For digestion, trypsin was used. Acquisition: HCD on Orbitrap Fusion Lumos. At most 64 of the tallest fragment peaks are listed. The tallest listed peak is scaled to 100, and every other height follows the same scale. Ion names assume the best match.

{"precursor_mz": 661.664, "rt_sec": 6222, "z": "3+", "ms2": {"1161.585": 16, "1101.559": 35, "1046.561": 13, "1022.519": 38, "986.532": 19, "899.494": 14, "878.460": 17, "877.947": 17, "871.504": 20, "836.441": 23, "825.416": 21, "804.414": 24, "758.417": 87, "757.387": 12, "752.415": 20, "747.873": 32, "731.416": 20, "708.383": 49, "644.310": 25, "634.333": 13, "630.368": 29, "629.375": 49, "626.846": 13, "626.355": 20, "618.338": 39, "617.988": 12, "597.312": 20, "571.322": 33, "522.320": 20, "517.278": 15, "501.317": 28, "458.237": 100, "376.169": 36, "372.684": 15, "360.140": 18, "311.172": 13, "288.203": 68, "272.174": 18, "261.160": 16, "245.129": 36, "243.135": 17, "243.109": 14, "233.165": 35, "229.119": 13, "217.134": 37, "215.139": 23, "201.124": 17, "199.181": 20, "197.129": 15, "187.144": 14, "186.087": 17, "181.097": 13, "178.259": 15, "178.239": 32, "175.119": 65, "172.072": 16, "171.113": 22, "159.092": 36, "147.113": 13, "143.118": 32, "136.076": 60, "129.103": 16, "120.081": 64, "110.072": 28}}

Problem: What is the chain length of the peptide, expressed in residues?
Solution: Its length is 16 residues.

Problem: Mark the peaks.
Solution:
mz,ion
175.119,y(1)
181.097,y(3)^2
458.237,y(4)
571.322,y(5)
708.383,y(6)
836.441,y(7)
1022.519,y(8)
747.873,y(12)^2
804.414,y(13)^2
877.947,y(14)^2
617.988,y(15)^3
376.169,b(3)
360.140,int. TEE
110.072,H immonium
120.081,F immonium
159.092,W immonium

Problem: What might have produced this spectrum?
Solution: MPFITEEIWQHLPGER (prob. 0.99)